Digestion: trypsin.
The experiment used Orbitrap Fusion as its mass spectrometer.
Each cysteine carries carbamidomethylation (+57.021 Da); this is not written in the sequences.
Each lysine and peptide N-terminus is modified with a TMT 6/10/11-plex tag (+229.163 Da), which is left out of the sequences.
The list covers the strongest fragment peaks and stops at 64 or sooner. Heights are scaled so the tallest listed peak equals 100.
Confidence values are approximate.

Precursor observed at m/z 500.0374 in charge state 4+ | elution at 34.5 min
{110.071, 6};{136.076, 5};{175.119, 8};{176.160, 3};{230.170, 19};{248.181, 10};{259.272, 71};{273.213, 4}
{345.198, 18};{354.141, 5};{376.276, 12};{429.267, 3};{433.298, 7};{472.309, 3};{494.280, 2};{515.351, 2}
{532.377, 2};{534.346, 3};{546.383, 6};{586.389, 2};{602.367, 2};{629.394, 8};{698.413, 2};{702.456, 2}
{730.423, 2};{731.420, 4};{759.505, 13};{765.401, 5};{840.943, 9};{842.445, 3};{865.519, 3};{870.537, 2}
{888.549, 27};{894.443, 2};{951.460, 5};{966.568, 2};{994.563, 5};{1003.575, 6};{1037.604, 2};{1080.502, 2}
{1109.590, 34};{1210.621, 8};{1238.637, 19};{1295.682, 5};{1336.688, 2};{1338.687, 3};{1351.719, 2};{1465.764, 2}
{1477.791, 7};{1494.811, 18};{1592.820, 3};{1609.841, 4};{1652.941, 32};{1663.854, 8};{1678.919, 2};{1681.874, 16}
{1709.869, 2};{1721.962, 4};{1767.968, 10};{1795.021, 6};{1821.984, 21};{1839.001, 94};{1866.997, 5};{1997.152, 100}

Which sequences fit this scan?
N[Deamidated]KYEDEINKR (high)

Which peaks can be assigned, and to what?
136.076: imm Y; 175.119: y1; 230.170: whole tag; 345.198: b1; 515.351: y2-NH3; 532.377: y2; 629.394: y3-NH3; 702.456: b2; 759.505: y4; 765.401: int. KYED; 865.519: b3; 870.537: y5-H2O; 888.549: y5; 966.568: a4; 994.563: b4; 1003.575: y6; 1109.590: b5; 1238.637: b6; 1295.682: y8; 1351.719: b7; 1465.764: b8; 1652.941: y9

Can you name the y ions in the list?
y1, y2, y4, y5, y6, y8 and y9.